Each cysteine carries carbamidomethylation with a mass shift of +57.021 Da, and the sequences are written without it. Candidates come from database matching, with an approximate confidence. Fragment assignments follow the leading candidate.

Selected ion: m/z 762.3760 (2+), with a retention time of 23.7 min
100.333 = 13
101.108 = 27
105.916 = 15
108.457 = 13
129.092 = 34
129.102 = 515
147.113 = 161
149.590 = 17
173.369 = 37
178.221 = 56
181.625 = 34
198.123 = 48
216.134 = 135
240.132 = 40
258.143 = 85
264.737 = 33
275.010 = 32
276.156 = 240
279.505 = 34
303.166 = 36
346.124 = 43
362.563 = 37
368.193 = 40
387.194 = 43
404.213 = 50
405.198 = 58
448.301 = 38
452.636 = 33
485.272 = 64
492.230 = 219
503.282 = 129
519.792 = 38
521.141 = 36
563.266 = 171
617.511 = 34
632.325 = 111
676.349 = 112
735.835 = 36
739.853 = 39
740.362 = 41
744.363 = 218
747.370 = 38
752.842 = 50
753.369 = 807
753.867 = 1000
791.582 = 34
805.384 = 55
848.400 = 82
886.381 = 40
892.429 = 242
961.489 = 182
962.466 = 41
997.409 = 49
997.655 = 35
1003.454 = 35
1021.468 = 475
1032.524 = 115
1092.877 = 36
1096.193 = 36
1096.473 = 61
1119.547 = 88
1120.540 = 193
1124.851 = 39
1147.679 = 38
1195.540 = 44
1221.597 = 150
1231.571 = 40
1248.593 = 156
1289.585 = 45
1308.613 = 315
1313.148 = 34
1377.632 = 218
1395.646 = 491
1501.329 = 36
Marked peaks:
753.867  parent-17(2+)
753.369  parent-18(2+)
129.102  y1-18
1395.646  y13
1021.468  y9
1308.613  y12
892.429  y8
276.156  y2
492.230  y4
1377.632  b13
1120.540  y10
961.489  b9
563.266  y5
147.113  y1
1248.593  b12
1221.597  y11
216.134  b2
503.282  b5
1032.524  b10
676.349  y6
632.325  b6
1119.547  b11
258.143  y2-18
848.400  b8
485.272  b5-18
405.198  y3
805.384  y7
404.213  b4
198.123  b2-18
346.124  ESE internal
1231.571  b12-17
303.166  b3
1003.454  y9-18
101.108  a1
Likeliest peptide: KSSTVESEIASEEK - very strong
PTMs: none | Calculated mass: 1522.7362 Da | Explained intensity: 81% | Backbone bonds with an ion: 13 of 13 | Neutral mass: 1522.737 Da | Residues the ladder does not order: none

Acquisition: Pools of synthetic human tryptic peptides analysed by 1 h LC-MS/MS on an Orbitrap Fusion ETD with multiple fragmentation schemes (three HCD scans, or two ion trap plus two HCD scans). Experimental condition: run type: standard. Fragmentation type: HCD. Source: synthetic peptides.